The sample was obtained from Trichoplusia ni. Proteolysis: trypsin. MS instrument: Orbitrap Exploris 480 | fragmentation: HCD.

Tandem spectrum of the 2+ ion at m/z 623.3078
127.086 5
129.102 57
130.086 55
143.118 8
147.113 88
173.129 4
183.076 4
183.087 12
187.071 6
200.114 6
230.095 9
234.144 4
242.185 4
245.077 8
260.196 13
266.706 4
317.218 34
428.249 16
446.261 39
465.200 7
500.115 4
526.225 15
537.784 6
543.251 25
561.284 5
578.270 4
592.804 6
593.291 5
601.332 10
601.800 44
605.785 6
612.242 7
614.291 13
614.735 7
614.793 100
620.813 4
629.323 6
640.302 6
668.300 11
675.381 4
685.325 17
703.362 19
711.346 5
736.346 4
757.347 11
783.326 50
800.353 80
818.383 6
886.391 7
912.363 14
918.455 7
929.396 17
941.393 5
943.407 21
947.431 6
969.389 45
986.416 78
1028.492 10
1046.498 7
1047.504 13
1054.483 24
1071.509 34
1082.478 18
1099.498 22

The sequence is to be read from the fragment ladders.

Converting the precursor at m/z 623.3078 (2+) to neutral mass gives 1244.601 Da.

Here is the y series, read from the C-terminus and starting from water plus a proton (19.018):
y1 147.113: +128.095 = K
y2 260.196: +113.083 = L/I
y3 317.218: +57.022 = G
y4 446.261: +129.043 = E
y5 561.284: +115.023 = D
y7 703.362: +142.078 = a gap consistent with A + A
y8 818.383: +115.021 = D
y9 947.431: +129.048 = E
y10 1046.498: +99.067 = V
End of the y ladder to MH+: 199.11 = maybe A + Q; order not shown

b ladder (N-terminus first), start = proton (1.007):
b? 200.114: +199.107 = maybe A + Q; order not shown
b? 543.251: +343.137 = residues not identified by this step
b? 614.291: +71.040 = A
b? 685.325: +71.034 = A
b? 800.353: +115.028 = D
b? 929.396: +129.043 = E
b? 986.416: +57.020 = G
b? 1099.498: +113.082 = L/I
Whole peptide (MH+, less water) minus the last b ion: 128.10 = K

Combined: {199.107}VEDAADEGLK. These steps give only the mass of each gap. Mass does not tell L from I, so L stands for either.

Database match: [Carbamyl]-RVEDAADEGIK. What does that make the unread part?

- [Carbamyl]-R: calculated 199.107, observed 199.107
Peptide mass: 1244.600 Da (calculated).

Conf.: good, 90%
Peak identities: 129.102: y1-H2O, 130.086: y1-NH3, 147.113: y1, 187.071: internal-DA, 200.114: b1, 242.185: y2-H2O, 245.077: internal-ED, 260.196: y2, 317.218: y3, 428.249: y4-H2O, 446.261: y4, 465.200: b8²⁺, 526.225: b4-NH3, 543.251: b4, 561.284: y5, 614.291: b5, 614.793: p-NH3²⁺, 668.300: b6-NH3, 685.325: b6, 703.362: y7, 783.326: b7-NH3, 800.353: b7, 818.383: y8, 912.363: b8-NH3, 929.396: b8, 947.431: y9, 969.389: b9-NH3, 986.416: b9, 1028.492: y10-H2O, 1046.498: y10, 1071.509: a10, 1082.478: b10-NH3, 1099.498: b10